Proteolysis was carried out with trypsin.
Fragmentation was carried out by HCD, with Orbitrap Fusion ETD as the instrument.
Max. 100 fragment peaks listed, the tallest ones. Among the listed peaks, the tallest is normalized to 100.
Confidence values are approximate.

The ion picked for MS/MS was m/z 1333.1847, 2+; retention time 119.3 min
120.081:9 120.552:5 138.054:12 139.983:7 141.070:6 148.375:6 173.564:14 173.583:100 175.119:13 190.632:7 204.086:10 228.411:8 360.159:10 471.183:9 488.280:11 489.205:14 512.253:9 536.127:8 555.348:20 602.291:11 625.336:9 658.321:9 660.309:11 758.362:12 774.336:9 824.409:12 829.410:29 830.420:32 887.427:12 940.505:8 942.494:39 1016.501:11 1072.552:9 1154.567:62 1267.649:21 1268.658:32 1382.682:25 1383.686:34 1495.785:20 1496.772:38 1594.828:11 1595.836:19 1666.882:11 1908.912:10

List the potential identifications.
MVEEIGVELAVLDLPDLPEDELAR
P(correct): 0.99

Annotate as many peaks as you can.
y1 (175.119) | y4 (488.280) | y7 (829.410) | y8 (942.494) | y10 (1154.567) | y11 (1267.649) | y12 (1382.682) | y13 (1495.785) | y14 (1594.828) | b3 (360.159) | b4 (489.205) | b5 (602.291) | b7 (758.362) | b8 (887.427) | b4-H2O (471.183) | y11 isotope (1268.658) | y12 isotope (1383.686) | y14 isotope (1595.836)

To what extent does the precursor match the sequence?
-0.7 ppm, based on a calculated m/z of 1333.1857.

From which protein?
Hypoxia up-regulated protein 1 (Hyou1, Q9JKR6), residues 695 to 718.

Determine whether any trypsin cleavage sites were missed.
Zero missed sites.